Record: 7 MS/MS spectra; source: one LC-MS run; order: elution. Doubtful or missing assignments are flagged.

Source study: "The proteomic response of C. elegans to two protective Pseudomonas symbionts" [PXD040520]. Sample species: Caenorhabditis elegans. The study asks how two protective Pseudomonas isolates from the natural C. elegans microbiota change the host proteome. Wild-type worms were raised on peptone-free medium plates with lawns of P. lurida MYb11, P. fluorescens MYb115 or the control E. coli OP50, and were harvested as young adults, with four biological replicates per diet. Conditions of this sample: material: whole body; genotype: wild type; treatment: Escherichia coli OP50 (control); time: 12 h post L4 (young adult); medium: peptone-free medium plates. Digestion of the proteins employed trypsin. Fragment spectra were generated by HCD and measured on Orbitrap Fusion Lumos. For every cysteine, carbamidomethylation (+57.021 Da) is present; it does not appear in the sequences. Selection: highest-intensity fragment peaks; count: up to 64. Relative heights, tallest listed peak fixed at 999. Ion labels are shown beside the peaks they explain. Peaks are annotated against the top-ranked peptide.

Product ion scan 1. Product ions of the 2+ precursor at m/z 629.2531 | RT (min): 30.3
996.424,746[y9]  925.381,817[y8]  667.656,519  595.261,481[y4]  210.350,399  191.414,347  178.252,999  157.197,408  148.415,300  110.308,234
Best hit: NM[Oxidation]AGSADYPCR
Assignment confidence: fairly confident
Modified residues: oxidation on M2
Mass error: +0.2 ppm
Bonds covered: 3 of 10
Protein match: Transmembrane 9 superfamily member (CELE_Y41D4A.4, U4PRX8)

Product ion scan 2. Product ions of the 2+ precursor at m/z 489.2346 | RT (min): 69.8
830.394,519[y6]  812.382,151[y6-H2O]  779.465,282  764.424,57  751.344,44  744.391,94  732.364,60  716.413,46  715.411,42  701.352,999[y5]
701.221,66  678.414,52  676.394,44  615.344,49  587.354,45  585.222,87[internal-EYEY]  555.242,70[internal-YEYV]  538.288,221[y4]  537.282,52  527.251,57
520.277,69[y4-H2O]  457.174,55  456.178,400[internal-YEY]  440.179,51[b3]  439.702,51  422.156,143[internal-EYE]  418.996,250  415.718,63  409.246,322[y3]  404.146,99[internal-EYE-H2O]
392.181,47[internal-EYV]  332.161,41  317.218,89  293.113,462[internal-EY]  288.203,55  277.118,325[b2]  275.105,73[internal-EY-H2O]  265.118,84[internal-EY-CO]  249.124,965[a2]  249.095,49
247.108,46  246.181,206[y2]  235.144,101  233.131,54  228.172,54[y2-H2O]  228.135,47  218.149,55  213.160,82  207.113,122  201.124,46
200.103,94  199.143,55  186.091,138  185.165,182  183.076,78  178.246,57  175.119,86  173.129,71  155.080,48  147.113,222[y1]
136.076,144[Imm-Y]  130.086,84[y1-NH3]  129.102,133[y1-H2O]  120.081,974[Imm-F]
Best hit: FEYEYVK
Assignment confidence: confident
Modified residues: none
Mass error: +0.5 ppm
Bonds covered: 6 of 6
Protein match: cathepsin X (cpz-2, P92005)

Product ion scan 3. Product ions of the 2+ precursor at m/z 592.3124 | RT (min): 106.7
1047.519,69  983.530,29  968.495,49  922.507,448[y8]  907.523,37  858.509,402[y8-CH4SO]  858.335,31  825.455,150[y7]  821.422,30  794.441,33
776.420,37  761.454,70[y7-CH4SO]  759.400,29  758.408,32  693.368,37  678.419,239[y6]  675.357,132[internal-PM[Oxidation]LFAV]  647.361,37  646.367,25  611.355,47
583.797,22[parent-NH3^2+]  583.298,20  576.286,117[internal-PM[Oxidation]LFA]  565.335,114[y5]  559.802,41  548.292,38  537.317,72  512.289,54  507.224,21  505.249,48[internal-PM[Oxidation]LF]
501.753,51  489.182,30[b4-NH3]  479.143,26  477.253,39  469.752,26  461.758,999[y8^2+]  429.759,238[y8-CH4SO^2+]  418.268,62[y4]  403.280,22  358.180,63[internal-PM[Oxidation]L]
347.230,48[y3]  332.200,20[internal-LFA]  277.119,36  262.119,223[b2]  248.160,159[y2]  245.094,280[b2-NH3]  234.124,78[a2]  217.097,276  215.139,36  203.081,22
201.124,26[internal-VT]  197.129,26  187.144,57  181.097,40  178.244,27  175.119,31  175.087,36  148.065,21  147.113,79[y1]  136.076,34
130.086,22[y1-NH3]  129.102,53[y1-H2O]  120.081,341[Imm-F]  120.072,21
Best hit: FNPM[Oxidation]LFAVTK
Assignment confidence: confident
Modified residues: oxidation on M4
Mass error: -0.4 ppm
Bonds covered: 8 of 9
Protein match: Glutathione reductase, mitochondrial (gsr-1, Q93379)

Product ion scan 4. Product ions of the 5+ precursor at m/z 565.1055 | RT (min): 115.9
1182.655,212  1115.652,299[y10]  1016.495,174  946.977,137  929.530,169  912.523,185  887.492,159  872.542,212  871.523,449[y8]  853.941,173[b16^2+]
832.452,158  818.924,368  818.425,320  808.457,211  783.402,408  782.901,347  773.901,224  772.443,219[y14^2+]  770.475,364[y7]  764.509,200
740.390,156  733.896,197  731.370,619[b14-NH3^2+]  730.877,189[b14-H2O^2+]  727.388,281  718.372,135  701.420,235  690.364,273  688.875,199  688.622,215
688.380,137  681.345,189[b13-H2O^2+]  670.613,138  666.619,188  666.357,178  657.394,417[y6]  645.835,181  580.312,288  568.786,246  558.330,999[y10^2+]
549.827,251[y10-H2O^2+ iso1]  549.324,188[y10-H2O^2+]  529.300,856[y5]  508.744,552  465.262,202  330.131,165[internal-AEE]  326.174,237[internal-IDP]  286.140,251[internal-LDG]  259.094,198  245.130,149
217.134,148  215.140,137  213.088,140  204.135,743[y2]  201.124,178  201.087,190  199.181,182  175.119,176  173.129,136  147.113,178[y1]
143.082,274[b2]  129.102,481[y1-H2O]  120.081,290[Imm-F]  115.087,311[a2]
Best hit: AAEELEKEGIHATVIDPFTIKPLDGK
Assignment confidence: fairly confident
Modified residues: none
Mass error: +0.1 ppm
Bonds covered: 9 of 25
Protein match: transketolase (tkt-1, O17759)

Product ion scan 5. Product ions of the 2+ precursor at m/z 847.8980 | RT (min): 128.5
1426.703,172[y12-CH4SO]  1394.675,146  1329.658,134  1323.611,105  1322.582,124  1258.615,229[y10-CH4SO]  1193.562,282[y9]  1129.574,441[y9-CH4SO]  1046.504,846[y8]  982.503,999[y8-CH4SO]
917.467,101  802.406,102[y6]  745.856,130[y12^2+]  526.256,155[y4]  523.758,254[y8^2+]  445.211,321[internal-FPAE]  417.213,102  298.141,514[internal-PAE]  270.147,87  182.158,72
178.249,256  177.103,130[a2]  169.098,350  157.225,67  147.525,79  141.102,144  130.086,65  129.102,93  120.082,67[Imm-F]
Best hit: GFPAEFPM[Oxidation]YLSYTR
Assignment confidence: fairly confident
Modified residues: oxidation on M8
Mass error: +0.2 ppm
Bonds covered: 5 of 13
Protein match: Casein kinase I isoform alpha (kin-19, P42168)

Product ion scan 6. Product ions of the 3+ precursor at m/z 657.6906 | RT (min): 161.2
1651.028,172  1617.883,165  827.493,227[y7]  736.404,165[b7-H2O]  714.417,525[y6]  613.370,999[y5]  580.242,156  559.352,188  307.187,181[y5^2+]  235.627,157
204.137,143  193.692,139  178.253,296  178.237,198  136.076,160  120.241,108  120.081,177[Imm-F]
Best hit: EGIINNLFNELTPEIVR
Assignment confidence: tentative

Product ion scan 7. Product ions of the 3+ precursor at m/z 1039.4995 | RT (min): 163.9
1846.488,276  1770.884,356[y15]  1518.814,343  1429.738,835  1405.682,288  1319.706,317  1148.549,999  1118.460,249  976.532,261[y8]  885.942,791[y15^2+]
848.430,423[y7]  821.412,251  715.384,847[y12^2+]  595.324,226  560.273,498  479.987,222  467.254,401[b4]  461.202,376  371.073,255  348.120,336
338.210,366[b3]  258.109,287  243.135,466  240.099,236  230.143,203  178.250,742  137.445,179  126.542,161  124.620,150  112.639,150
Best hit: [Gln->pyro-Glu]-QIIEQIEGGM[Oxidation]FTPEDPDQLKDLSNMLR
Assignment confidence: tentative